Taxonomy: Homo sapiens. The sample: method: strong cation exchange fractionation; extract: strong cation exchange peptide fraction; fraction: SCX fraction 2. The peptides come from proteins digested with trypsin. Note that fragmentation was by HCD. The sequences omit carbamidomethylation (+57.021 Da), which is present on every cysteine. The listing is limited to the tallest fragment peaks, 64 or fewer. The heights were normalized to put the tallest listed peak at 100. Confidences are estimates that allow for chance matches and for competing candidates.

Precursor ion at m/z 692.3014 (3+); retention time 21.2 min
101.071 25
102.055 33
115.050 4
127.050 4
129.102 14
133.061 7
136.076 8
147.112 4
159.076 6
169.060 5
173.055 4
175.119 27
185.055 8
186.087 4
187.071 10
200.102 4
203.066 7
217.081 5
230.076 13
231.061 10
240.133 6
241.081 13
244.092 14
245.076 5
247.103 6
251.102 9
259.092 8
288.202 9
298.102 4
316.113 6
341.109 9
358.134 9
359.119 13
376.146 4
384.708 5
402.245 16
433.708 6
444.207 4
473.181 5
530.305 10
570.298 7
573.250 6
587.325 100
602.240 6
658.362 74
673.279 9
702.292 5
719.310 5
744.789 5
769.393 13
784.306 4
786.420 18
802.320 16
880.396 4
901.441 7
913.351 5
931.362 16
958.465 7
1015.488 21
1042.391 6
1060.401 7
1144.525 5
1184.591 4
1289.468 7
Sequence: DDQKDAEEEGGDQAGQNIR (99%)
PTMs: none
Chemical formula: C80H127N27O38
Share of listed intensity explained: 83%
From protein: Pre-mRNA-splicing factor ATP-dependent RNA helicase PRP16 (DHX38, Q92620)
Position in protein: 87-105
Protein's organism: Homo sapiens
Peak identities:
  101.071 Imm-Q
  102.055 Imm-E
  115.050 int. GG
  159.076 int. DA-CO
  173.055 int. GD
  175.119 y1
  186.087 int. GQ
  187.071 int. DA
  200.102 int. QA
  203.066 a2
  230.076 int. GGD
  231.061 b2
  241.081 int. EE-H2O
  244.092 int. DQ
  259.092 int. EE
  288.202 y2
  298.102 int. DAE-H2O
  316.113 int. DAE
  341.109 b3-H2O
  358.134 int. GGDQ
  359.119 b3
  402.245 y3
  444.207 int. KDAE
  530.305 y4
  570.298 y5-NH3
  587.325 y5
  602.240 b5
  658.362 y6
  673.279 b6
  744.789 b14^2
  769.393 y7-NH3
  784.306 b7-H2O
  786.420 y7
  802.320 b7
  901.441 y8
  913.351 b8-H2O
  931.362 b8
  958.465 y9
  1015.488 y10
  1042.391 b9-H2O
  1060.401 b9
  1144.525 y11
  1289.468 b12